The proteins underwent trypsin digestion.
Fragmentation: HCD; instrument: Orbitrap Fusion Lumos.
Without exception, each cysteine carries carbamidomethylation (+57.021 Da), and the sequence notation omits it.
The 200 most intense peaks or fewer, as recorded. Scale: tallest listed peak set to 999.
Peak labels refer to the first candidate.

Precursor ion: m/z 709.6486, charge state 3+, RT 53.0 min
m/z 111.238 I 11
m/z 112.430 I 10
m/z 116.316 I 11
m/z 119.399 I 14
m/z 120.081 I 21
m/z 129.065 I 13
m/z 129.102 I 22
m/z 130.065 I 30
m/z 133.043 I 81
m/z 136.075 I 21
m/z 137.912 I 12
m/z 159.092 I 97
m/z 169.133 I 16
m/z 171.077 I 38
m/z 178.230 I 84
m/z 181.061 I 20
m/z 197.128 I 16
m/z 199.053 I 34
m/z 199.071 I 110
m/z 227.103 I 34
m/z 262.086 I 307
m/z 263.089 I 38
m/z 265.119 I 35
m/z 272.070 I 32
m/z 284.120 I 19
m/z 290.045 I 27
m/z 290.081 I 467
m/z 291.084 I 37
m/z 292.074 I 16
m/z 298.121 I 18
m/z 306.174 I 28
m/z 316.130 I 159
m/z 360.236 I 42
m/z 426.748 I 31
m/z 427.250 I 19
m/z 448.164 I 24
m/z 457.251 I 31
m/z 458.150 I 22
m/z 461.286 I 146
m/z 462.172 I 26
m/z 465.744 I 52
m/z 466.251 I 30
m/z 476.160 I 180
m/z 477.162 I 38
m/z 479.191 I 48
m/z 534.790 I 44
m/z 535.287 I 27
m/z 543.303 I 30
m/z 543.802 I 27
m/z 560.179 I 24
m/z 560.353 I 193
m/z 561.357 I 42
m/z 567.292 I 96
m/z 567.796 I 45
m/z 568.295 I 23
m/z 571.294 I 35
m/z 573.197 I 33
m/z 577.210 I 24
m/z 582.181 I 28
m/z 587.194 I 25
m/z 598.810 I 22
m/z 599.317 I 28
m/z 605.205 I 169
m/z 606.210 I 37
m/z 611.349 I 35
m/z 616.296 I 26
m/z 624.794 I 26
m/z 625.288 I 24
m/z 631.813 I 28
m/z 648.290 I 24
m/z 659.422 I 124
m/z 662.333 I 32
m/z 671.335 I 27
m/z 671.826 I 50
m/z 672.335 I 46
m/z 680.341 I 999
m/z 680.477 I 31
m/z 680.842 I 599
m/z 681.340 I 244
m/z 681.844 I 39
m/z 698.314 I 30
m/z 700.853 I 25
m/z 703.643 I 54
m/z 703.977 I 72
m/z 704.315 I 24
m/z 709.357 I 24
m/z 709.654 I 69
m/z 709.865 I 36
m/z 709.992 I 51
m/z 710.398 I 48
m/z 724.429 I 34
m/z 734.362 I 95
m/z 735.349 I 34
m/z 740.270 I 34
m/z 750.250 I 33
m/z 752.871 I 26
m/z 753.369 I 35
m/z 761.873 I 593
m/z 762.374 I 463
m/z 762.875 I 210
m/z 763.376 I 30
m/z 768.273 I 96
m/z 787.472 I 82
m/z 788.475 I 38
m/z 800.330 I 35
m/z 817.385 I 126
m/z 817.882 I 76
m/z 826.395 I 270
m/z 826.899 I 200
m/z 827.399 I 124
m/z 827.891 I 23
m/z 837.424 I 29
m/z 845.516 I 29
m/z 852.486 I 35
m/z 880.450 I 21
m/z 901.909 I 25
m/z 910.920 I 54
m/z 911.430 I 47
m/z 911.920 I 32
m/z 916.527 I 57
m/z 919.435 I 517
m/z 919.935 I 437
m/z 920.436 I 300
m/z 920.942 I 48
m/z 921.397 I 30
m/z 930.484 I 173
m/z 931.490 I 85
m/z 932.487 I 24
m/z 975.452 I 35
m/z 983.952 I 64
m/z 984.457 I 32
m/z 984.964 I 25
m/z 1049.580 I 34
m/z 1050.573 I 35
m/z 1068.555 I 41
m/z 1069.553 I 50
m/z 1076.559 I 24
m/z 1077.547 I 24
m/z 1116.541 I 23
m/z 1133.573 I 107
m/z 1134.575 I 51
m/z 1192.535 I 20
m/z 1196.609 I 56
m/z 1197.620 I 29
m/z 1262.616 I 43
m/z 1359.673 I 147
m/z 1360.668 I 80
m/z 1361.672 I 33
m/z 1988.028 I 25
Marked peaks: 360.236 is y3+ | 461.286 is y4+ | 560.353 is y5+ | 659.422 is y6+ | 787.472 is y7+ | 916.527 is y8+ | 1076.559 is y9+ | 1133.573 is y10+ | 567.292 is y10++ | 1262.616 is y11+ | 631.813 is y11++ | 1359.673 is y12+ | 680.341 is y12++ | 761.873 is y13++ | 826.395 is y14++ | 919.435 is y15++ | 983.952 is y16++ | 290.081 is b2+ | 476.160 is b3+ | 605.205 is b4+ | 768.273 is b5+ | 129.102 is y1-H2O+ | 1116.541 is y10-NH3+ | 671.335 is y12-H2O++ | 671.826 is y12-NH3++ | 752.871 is y13-H2O++ | 817.385 is y14-H2O++ | 910.920 is y15-NH3++ | 975.452 is y16-NH3++ | 272.070 is b2-H2O+ | 458.150 is b3-H2O+ | 587.194 is b4-H2O+ | 750.250 is b5-H2O+ | 133.043 is a1+ | 262.086 is a2+ | 448.164 is a3+ | 577.210 is a4+ | 740.270 is a5+ | 703.643 is p-H2O+++ | 709.654 is p+++ | 227.103 is int PE | 298.121 is int EW-H2O | 316.130 is int EW | 479.191 is int WEY | 573.197 is int PEGCE | 136.075 is Imm-Y | 159.092 is Imm-W | 263.089 is a2+ M+1 | 291.084 is b2+ M+1 | 477.162 is b3+ M+1 | 561.357 is y5+ M+1 | 567.796 is y10++ M+1 | 568.295 is y10++ M+2 | 606.210 is b4+ M+1 | 680.842 is y12++ M+1 | 681.340 is y12++ M+2 | 681.844 is y12++ M+3 | 703.977 is p-H2O+++ M+1 | 704.315 is p-H2O+++ M+2 | 709.992 is p+++ M+1 | 753.369 is y13-H2O++ M+1 | 762.374 is y13++ M+1 | 762.875 is y13++ M+2 | 763.376 is y13++ M+3 | 788.475 is y7+ M+1 | 817.882 is y14-H2O++ M+1 | 826.899 is y14++ M+1 | 827.399 is y14++ M+2 | 911.430 is y15-NH3++ M+1 | 919.935 is y15++ M+1 | 920.436 is y15++ M+2 | 920.942 is y15++ M+3 | 984.457 is y16++ M+1 | 984.964 is y16++ M+2 | 1134.575 is y10+ M+1 | 1360.668 is y12+ M+1 | 1361.672 is y12+ M+2
Ranking: {"CEWEYPEGCEQVVTGRK": 0.99}
Modifications: only the fixed ones | Chemical formula: C90H135N25O31S2 | Explained intensity: 79% | Bond coverage: 14 of 16 | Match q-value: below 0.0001 | Neutral mass: 2125.924 Da | Residues whose order the peaks leave open: G15-K17
Probably mixed in: RGHLFLQTDQPVYNPGQR, charge 3, m/z 709.37; its peaks: 457.251 is y4+ | 571.294 is y5+ | 724.429 is b6+ | 734.362 is y6+ | 852.486 is b7+ | 930.484 is y8+ | 1068.555 is b9+